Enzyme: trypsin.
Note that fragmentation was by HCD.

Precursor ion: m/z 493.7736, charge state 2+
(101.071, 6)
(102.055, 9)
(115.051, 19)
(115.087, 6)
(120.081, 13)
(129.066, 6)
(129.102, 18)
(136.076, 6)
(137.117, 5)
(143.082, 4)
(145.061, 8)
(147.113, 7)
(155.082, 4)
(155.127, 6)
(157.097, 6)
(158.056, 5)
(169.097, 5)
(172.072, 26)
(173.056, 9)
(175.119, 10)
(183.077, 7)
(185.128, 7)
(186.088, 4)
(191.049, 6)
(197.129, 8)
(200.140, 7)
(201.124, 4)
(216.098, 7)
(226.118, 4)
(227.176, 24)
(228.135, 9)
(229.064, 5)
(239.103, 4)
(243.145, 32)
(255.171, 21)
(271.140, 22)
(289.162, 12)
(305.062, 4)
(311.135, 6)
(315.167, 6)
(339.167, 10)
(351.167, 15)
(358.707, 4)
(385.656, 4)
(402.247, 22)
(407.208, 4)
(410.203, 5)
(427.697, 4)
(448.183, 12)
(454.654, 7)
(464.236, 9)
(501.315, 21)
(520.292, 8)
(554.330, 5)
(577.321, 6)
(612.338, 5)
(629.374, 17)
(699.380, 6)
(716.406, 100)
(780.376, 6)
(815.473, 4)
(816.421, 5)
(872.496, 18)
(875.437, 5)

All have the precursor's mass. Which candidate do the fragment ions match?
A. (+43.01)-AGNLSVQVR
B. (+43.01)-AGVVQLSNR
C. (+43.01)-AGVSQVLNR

Choose C, (+43.01)-AGVSQVLNR.

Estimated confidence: very strong, 99%
Peak labels: immonium Q at 101.071; b1 at 115.051; GV-CO internal at 129.102; GV internal at 157.097; b2 at 172.072; y1 at 175.119; QV-CO internal at 200.140; SQ internal at 216.098; QV internal at 228.135; a3 at 243.145; b3 at 271.140; y2 at 289.162; VSQ internal at 315.167; y6 2+ at 358.707; y3 at 402.247; y4 at 501.315; y5 at 629.374; y6-NH3 at 699.380; y6 at 716.406; y7 at 815.473; y8 at 872.496